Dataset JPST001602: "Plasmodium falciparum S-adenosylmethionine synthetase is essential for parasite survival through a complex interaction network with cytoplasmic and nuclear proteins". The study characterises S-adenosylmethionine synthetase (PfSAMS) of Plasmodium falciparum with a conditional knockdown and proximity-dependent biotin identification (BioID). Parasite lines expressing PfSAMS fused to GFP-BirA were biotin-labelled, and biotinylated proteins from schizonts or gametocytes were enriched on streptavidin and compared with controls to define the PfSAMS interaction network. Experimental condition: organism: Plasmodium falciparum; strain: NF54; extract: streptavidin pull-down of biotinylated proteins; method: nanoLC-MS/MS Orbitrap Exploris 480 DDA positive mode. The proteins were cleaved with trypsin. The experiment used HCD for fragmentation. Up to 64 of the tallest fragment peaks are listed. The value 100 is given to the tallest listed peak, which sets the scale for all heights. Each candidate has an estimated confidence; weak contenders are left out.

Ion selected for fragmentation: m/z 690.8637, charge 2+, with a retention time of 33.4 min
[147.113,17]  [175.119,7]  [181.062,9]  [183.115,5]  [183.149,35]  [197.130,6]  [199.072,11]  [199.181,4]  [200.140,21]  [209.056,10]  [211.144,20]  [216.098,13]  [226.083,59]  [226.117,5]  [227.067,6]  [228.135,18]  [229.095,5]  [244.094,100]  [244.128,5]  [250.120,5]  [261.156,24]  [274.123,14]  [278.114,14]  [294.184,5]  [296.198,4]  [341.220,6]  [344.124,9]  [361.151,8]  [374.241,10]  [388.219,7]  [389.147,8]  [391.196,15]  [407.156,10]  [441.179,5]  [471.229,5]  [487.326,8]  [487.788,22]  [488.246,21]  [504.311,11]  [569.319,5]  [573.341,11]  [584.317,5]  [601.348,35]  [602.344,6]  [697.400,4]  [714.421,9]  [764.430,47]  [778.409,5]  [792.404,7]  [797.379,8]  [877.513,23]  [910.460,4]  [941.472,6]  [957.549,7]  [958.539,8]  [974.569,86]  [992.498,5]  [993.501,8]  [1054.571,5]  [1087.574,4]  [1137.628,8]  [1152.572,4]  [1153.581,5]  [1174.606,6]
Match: ENYPIYNILNK
Estimated confidence: 99%
Close rivals: none
Elemental formula: C64H97N15O19
Theoretical neutral mass: 1379.7085 Da
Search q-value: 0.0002
Explained peaks: b2+ at 244.09, y8+ at 974.57, b2-H2O+ at 226.08, y6+ at 764.43, int. PI-CO at 183.15, y2+ at 261.16, y7+ at 877.51, y8++ at 487.79, int. NI-CO at 200.14, int. PI at 211.14, int. NI at 228.14, y1+ at 147.11, int. IYN at 391.20, int. NY at 278.11, a2+ at 216.10, y3+ at 374.24, b3+ at 407.16, int. PIYNIL at 714.42, y4+ at 487.33, y9+ at 1137.63, b3-H2O+ at 389.15, y8-NH3+ at 957.55, b2-NH3+ at 227.07, int. NIL at 341.22, y2-NH3+ at 244.13, int. NY-CO at 250.12, y9++ at 569.32